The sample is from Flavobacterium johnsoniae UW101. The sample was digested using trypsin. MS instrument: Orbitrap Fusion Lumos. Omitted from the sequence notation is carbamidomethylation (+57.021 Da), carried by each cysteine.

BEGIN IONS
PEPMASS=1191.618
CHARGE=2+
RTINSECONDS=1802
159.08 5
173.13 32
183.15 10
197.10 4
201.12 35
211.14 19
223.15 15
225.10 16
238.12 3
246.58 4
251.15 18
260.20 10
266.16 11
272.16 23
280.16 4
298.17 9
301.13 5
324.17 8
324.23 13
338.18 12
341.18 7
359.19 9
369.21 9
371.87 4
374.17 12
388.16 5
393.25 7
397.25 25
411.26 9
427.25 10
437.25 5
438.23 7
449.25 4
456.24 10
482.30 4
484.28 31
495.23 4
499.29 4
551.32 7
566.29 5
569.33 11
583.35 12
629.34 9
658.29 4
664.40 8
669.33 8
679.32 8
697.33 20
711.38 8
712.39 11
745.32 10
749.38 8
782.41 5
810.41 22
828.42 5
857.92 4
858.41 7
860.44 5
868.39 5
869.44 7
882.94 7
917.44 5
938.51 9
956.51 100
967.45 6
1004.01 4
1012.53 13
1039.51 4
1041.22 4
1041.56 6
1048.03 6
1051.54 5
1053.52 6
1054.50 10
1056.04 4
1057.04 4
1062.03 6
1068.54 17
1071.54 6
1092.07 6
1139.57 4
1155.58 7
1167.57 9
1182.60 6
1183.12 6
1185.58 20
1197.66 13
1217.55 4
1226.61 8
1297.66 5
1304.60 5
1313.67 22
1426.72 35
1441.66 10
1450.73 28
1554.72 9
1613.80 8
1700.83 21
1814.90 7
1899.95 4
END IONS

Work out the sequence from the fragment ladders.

Neutral mass 2381.221 Da (precursor m/z 1191.618, 2+).

y series, C-terminal residue first, counted from water plus a proton (19.018):
y2 260.20: +241.18 = a gap that could be K + L/I
y3 397.25: +137.05 = H
y4 484.28: +87.03 = S
y5 583.35: +99.07 = V
y6 712.39: +129.04 = E
y8 956.51: +244.12 = a gap that could be F + P, or L/I + M
y9 1071.54: +115.03 = D
y10 1185.58: +114.04 = N
y11 1313.67: +128.09 = K
y12 1450.73: +137.06 = H
y13 1613.80: +163.07 = Y
y14 1700.83: +87.03 = S
From the final y ion to the whole peptide (MH+): 681.40 = a gap of unknown composition

Take a proton (1.007) as the start and read the b series from the N-terminus:
b2 201.12: +200.11 = a gap that could be L/I + S, or T + V
b3 272.16: +71.04 = A
b4 359.19: +87.03 = S
b5 456.24: +97.05 = P
b6 569.33: +113.09 = L/I
b? 1197.66: +628.33 = a gap of unknown composition
b? 1426.72: +229.06 = a gap that could be D + N

Between the cleavages of b 569.33 and y 1700.83, by the precursor mass: 113.08 = L/I

Combined: [200.11 Da]ASPLLSYHKND[244.12 Da]EVSH[241.18 Da]. These steps give only the mass of each gap. L stands for leucine or isoleucine, which have the same mass.

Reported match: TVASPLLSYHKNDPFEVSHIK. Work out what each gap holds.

200.11: TV, 200.116 by calculation
244.12: PF, 244.121 by calculation
241.18: IK, 241.179 by calculation
The whole peptide comes to 2381.238 Da, against 2381.221 measured.

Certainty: 0.99
Assignments: 159.08 (AS internal), 173.13 (a2), 183.15 (PL-CO internal), 197.10 (SH-CO internal), 201.12 (b2), 211.14 (PL internal), 223.15 (HI-CO internal), 225.10 (SH internal), 251.15 (HI internal), 260.20 (y2), 266.16 (HK internal), 272.16 (b3), 280.16 (SPL-H2O internal), 298.17 (SPL internal), 301.13 (YH internal), 324.17 (VSH internal), 324.23 (PLL internal), 338.18 (SHI internal), 341.18 (b4-H2O), 359.19 (b4), 369.21 (ASPL internal), 374.17 (PFE internal), 388.16 (SYH internal), 397.25 (y3), 411.26 (SPLL internal), 437.25 (VSHI internal), 438.23 (b5-H2O), 456.24 (b5), 484.28 (y4), 495.23 (HKND internal), 551.32 (b6-H2O), 569.33 (b6), 583.35 (y5), 664.40 (b7-H2O), 697.33 (PFEVSH internal), 711.38 (PLLSYH internal), 712.39 (y6), 938.51 (y8-H2O), 956.51 (y8), 1004.01 (y17-NH3++), 1012.53 (y17++), 1051.54 (b10-H2O), 1053.52 (y9-H2O), 1056.04 (y18++), 1062.03 (b19++), 1071.54 (y9), 1167.57 (y10-H2O), 1183.12 (prec-NH3++), 1185.58 (y10), 1197.66 (b11), 1313.67 (y11), 1426.72 (b13), 1450.73 (y12), 1613.80 (y13), 1700.83 (y14)